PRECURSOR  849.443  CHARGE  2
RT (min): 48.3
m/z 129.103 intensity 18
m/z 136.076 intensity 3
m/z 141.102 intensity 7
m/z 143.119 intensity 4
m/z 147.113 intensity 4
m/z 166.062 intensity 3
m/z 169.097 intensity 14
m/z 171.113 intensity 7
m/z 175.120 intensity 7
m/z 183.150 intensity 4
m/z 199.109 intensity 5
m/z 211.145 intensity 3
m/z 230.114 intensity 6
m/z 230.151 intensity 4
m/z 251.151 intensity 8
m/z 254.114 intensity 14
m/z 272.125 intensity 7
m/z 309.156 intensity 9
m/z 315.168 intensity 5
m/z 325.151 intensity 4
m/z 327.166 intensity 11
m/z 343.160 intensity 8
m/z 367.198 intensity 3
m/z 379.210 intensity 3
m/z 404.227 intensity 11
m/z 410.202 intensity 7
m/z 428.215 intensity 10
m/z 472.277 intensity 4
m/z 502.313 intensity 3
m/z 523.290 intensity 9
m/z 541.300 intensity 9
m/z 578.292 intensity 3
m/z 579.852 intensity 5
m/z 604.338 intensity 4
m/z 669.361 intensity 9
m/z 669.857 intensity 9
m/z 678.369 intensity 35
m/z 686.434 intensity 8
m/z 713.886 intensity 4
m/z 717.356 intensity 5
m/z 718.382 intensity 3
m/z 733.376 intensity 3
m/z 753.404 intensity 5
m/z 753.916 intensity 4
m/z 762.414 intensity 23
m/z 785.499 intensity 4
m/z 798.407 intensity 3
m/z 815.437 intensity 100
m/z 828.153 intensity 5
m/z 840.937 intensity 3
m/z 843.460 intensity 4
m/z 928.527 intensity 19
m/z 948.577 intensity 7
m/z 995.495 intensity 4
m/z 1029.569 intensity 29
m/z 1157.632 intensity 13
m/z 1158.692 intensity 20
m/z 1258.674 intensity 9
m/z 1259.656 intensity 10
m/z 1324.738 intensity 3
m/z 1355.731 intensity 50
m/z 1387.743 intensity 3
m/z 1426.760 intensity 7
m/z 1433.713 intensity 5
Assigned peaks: y1 at 175.120, y3 at 404.227, y5 at 604.338, y6 at 718.382, y7 at 815.437, y8 at 928.527, y9 at 1029.569, y10 at 1157.632, y11 at 1258.674, y12 at 1355.731, y12^2+ at 678.369, y13 at 1426.760, y13^2+ at 713.886, y14^2+ at 762.414, b3 at 272.125, b4 at 343.160, y7-NH3 at 798.407, y12-H2O^2+ at 669.361, y12-NH3^2+ at 669.857, y14-H2O^2+ at 753.404, b3-H2O at 254.114, b4-H2O at 325.151, a4 at 315.168, parent-NH3^2+ at 840.937, int(PA-CO) at 141.102, int(PA) at 169.097, int(PT-CO) at 171.113, int(LP-CO) at 183.150, int(PT) at 199.109, int(LP) at 211.145, int(TQ) at 230.114, int(PTQ-H2O) at 309.156, int(PTQ) at 327.166, int(PAPT) at 367.198, int(PTQT) at 428.215, int(PTQTL) at 541.300
Best hit: SSPAPTQTLPNSITQR 0.99
Modified residues: none | Chemical formula: C71H120N22O26 | Theoretical neutral mass: 1696.8744 Da | Intensity explained: 74% | Bond coverage: 12 of 15 | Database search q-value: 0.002 | From protein: Treacle protein (Tcof1, O08784) | Observed mass: 1696.871 Da | Order taken from the database: S12-I13, T14-Q15

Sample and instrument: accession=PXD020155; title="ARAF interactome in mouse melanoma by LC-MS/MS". Species: Mus musculus. NP40 lysis; anti-ARAF immunoprecipitation with protein-A magnetic beads; on-bead trypsin/LysC digestion; C18 StageTip desalting; nanoLC on a 50 cm C18 column; Q Exactive HF-X, data-dependent top-20 HCD, label-free. Experimental condition: strain: NRAS-mutated mouse melanoma cells; material: cultured melanoma cells; medium: HAM F-12 with 10% fetal bovine serum; extract: anti-ARAF immunoprecipitation, on-bead tryptic digest. The proteins were cleaved with trypsin. The spectra come from Q Exactive HF-X, and fragmentation was by HCD.